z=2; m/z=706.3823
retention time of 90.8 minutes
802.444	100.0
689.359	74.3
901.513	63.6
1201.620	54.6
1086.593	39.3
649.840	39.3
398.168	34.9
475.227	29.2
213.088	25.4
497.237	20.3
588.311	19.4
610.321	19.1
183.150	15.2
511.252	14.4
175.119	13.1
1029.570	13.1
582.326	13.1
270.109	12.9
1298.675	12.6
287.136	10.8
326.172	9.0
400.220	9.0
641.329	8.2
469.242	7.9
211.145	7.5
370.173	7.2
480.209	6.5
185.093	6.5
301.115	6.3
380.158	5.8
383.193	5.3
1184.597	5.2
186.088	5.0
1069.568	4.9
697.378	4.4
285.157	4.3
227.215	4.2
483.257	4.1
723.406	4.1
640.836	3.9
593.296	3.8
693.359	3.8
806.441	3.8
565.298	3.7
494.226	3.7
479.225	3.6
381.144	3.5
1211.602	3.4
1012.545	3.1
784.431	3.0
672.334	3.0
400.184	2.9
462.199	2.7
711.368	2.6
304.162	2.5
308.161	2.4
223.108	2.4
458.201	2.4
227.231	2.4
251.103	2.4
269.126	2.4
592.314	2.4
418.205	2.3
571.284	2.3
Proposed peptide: LPDGQVITIGNER - 99%
Error: +2.4 ppm
Intensity explained: 91%
Cleavages seen: 12 of 12
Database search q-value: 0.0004
Observed mass: 1410.750 Da
Peptide ends: one end was not made by the enzyme
Stretches of unproven order: none
Assignments:
802.444	100.0 "y7"
689.359	74.3 "y6"
901.513	63.6 "y8"
1201.620	54.6 "y11"
1086.593	39.3 "y10"
649.840	39.3 "y12++"
398.168	34.9 "int PDGQ"
475.227	29.2 "y4"
213.088	25.4 "int PD"
497.237	20.3 "int PDGQV"
588.311	19.4 "y5"
610.321	19.1 "b6"
183.150	15.2 "a2"
511.252	14.4 "b5"
175.119	13.1 "y1"
1029.570	13.1 "y9"
582.326	13.1 "a6"
270.109	12.9 "int PDG"
1298.675	12.6 "y12"
287.136	10.8 "y2-NH3"
326.172	9.0 "b3"
400.220	9.0 "unassigned"
641.329	8.2 "y12-NH3++"
469.242	7.9 "unassigned"
211.145	7.5 "b2"
370.173	7.2 "unassigned"
480.209	6.5 "unassigned"
185.093	6.5 "int PD-CO"
301.115	6.3 "int DGQ"
380.158	5.8 "unassigned"
383.193	5.3 "b4"
1184.597	5.2 "y11-NH3"
186.088	5.0 "int GQ"
1069.568	4.9 "y10-NH3"
697.378	4.4 "prec-H2O++"
285.157	4.3 "int GQV"
227.215	4.2 "unassigned"
483.257	4.1 "a5"
723.406	4.1 "b7"
640.836	3.9 "y12-H2O++"
593.296	3.8 "b6-NH3"
693.359	3.8 "unassigned"
806.441	3.8 "b8-H2O"
565.298	3.7 "unassigned"
494.226	3.7 "b5-NH3"
479.225	3.6 "unassigned"
381.144	3.5 "unassigned"
1211.602	3.4 "unassigned"
1012.545	3.1 "y9-NH3"
784.431	3.0 "y7-H2O"
672.334	3.0 "y6-NH3"
400.184	2.9 "int DGQV"
462.199	2.7 "unassigned"
711.368	2.6 "unassigned"
304.162	2.5 "y2"
308.161	2.4 "b3-H2O"
223.108	2.4 "unassigned"
458.201	2.4 "y4-NH3"
227.231	2.4 "unassigned"
251.103	2.4 "unassigned"
269.126	2.4 "unassigned"
592.314	2.4 "b6-H2O"
418.205	2.3 "y3"
571.284	2.3 "y5-NH3"

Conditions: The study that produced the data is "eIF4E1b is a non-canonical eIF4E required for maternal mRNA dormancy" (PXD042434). Source species: Danio rerio. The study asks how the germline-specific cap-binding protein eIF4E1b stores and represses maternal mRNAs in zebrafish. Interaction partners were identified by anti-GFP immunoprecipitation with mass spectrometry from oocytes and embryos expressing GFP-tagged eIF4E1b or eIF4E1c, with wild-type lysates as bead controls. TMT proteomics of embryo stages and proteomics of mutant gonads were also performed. Proteins were cut into peptides with trypsin. Precursors were fragmented using HCD.